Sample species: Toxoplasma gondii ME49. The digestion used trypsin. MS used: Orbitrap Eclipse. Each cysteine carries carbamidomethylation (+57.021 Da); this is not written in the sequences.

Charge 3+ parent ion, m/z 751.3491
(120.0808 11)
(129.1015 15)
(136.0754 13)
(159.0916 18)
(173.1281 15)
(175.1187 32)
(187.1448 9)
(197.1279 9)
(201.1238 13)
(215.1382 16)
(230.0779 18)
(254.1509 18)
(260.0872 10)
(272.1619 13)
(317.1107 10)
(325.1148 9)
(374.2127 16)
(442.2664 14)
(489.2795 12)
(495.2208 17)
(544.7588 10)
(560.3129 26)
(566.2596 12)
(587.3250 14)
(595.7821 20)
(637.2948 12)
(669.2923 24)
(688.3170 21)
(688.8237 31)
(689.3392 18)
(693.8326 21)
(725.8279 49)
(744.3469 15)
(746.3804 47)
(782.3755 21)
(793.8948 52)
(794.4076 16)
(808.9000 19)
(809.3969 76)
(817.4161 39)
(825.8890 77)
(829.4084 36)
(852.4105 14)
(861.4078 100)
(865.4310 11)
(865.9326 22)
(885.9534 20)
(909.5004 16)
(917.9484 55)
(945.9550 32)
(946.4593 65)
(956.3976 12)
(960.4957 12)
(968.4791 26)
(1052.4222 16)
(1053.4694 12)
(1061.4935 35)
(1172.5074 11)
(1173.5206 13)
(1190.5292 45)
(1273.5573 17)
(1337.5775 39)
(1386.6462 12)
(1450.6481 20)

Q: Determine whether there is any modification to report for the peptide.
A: Yes, the peptide bears oxidation on M11.

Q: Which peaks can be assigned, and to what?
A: y1 +R 175.12, y4 +GEK 489.28, y5 +A 560.31, y7 +GE 746.38, y8 +A 817.42, y9 +E 946.46, y10 +D 1061.49, y11 +E 1190.53, y12 +M(ox) 1337.58, y12++ 669.29, y13 +L 1450.65, y13++ 725.83, y14++ +L 782.38, y15++ +S 825.89, y16++ +A 861.41, y17++ +L 917.95, y18++ +T 968.48, b3 +GGD 230.08, b4 +S 317.11, y11-H2O 1172.51, y11-NH3 1173.52, y13-CH4SO 1386.65, y13-CH4SO++ 693.83, y16-CH4SO++ 829.41, y16-H2O++ 852.41, y17-CH4SO++ 885.95, int(SL-CO) 173.13, int(TL-CO) 187.14, int(TL-H2O) 197.13, int(SL) 201.12, int(TL) 215.14, int(LAS-H2O) 254.15, int(GDS) 260.09, int(LAS) 272.16, int(LLM(ox)) 374.21

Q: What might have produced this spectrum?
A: GGDSTLASLLM(ox)EDEAGEAGEKR (secure, 99%)

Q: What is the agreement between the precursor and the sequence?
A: Taking 751.3497 as the calculated m/z, the error equals -0.9 ppm.

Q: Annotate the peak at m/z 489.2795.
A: The signal at m/z 489.2795 is annotated y4: the last 4 residues (GEKR), charge 1+.

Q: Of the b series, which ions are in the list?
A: b3 and b4.